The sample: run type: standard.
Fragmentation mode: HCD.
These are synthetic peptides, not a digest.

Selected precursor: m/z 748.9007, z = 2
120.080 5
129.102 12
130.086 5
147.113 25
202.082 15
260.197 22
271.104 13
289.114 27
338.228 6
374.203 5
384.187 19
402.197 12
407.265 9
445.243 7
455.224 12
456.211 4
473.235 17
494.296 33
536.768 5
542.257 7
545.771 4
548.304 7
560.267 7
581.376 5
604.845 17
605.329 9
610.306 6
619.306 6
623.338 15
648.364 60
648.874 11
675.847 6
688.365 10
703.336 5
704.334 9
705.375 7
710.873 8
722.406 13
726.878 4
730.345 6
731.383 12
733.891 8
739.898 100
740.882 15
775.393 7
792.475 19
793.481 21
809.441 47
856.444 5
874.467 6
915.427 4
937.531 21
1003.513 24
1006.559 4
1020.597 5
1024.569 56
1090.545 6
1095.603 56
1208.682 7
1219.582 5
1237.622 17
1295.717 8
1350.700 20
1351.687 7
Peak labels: precursor-H2O++ at 739.90, y12++ at 648.36, y9 at 1024.57, y10 at 1095.60, y7 at 809.44, y4 at 494.30, b3 at 289.11, y1 at 147.11, b10 at 1003.51, y2 at 260.20, y8 at 937.53, b13 at 1350.70, b4-H2O at 384.19, y11++ at 604.85, b5 at 473.24, y5 at 623.34, b2 at 202.08, y6 at 722.41, b3-H2O at 271.10, b4 at 402.20, b5-H2O at 455.22, y1-H2O at 129.10, b7 at 688.37, y3 at 407.27, y5-H2O at 605.33, y12 at 1295.72, y11 at 1208.68, b6 at 560.27, b8 at 775.39, y13++ at 705.38, b6-H2O at 542.26, y10++ at 548.30, a5 at 445.24, b13++ at 675.85, b9 at 874.47, b12-H2O++ at 610.31, b11 at 1090.55, b12++ at 619.31, y1-NH3 at 130.09, imm(F) at 120.08, b9-H2O at 856.44, b11-H2O++ at 536.77, a4 at 374.20, b12-H2O at 1219.58, y9-H2O at 1006.56, b11++ at 545.77, b5-NH3 at 456.21
What it could be:
  SNSLASKSVESFLK [confident, 99%]
Formula: C65H109N17O23; Precursor mass error: -0.9 ppm; Matched intensity: 83%; Cleavages seen: 13 of 13; Observed mass: 1495.787 Da; Order not fixed by the main ion series: none